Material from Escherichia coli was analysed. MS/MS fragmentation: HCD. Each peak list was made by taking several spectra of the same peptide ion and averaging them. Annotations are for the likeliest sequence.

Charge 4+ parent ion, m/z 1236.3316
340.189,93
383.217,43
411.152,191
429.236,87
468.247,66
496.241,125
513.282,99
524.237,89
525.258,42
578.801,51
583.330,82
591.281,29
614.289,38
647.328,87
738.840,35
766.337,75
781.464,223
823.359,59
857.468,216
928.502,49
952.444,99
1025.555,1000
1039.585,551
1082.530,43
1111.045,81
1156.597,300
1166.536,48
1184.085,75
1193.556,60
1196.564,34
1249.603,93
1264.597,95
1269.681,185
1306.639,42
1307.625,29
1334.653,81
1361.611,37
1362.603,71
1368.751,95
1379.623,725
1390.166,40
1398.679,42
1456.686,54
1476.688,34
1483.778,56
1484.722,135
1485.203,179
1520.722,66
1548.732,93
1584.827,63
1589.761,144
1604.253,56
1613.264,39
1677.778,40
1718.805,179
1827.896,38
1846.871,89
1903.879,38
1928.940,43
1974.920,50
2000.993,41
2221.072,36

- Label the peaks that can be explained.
  y3 +AHR 383.217, y5 +TY 647.328, y7 +PI 857.468, y7++ 429.236, y8 +A 928.502, y9 +P 1025.555, y9++ 513.282, y10 +M 1156.597, y10++ 578.801, y11 +L 1269.681, y12 +V 1368.751, y13 +D 1483.778, y14 +T 1584.827, y16 +NE 1827.896, y21++ 1184.085, y22++ +M 1249.603, y24++ +GL 1334.653, y25++ +Q 1398.679, y29++ 1548.732, b4 411.152, b5 +I 524.237, b7 +NQ 766.337, b8 +G 823.359, b11 +VDR 1193.556, b12 +A 1264.597, b13 +D 1379.623, b14 +P 1476.688, b14++ 738.840, b15 +L 1589.761, b16 +E 1718.805, b17 +Q 1846.871, b18 +G 1903.879, b18++ 952.444, b19 +A 1974.920, b23++ 1166.536, y25-NH3++ 1390.166, y30-NH3++ 1604.253, b13-H2O 1361.611, b13-NH3 1362.603, a5 496.241, PLE internal 340.189, PLEQ internal 468.247

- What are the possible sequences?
  Q[Gln->pyro-Glu]SPDINQGVDRADPLEQGAGDQGLMFGYATNETDVLMPAPITYAHR
Certainty: very high